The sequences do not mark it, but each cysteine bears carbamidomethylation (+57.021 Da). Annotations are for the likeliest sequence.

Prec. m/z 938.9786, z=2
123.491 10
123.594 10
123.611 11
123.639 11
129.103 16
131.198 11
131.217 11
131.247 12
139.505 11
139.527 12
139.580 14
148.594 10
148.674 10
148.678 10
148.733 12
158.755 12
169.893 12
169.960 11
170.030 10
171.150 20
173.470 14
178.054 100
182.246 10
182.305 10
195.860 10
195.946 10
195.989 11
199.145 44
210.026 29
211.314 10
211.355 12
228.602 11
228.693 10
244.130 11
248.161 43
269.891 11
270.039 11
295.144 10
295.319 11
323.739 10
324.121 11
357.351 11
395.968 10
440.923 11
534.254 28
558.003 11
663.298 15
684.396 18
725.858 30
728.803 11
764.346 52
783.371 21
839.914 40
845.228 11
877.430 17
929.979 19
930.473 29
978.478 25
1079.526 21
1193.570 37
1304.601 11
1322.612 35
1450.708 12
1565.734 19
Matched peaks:
- 248.161: y2 +TK
- 534.254: y6
- 663.298: y7 +E
- 764.346: y8 +T
- 877.430: y9 +I
- 978.478: y10 +T
- 1079.526: y11 +T
- 1193.570: y12 +N
- 1322.612: y13 +E
- 1450.708: y14 +K
- 725.858: y14^2
- 1565.734: y15 +D
- 783.371: y15^2
- 839.914: y16^2 +I
- 199.145: b2 +VV
- 684.396: b6
- 129.103: y1-H2O
- 1304.601: y13-H2O
- 171.150: a2
- 929.979: parent-H2O^2
- 930.473: parent-NH3^2
- 244.130: int. DK
Peptide candidates:
- VVIDKENTTITEGGGDTK, probability 99%
Modified residues: none; Calculated monoisotopic mass: 1875.9426 Da; Precursor error: +0.1 ppm; Intensity explained: 50%; Bond coverage: 12 of 17; Precursor neutral mass: 1875.943 Da

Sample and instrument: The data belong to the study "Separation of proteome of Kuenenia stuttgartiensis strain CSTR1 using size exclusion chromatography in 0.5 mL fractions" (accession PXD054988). Origin (species): Candidatus Kuenenia stuttgartensis. The digest was prepared with trypsin. Fragmentation by HCD; spectra measured on Orbitrap Fusion.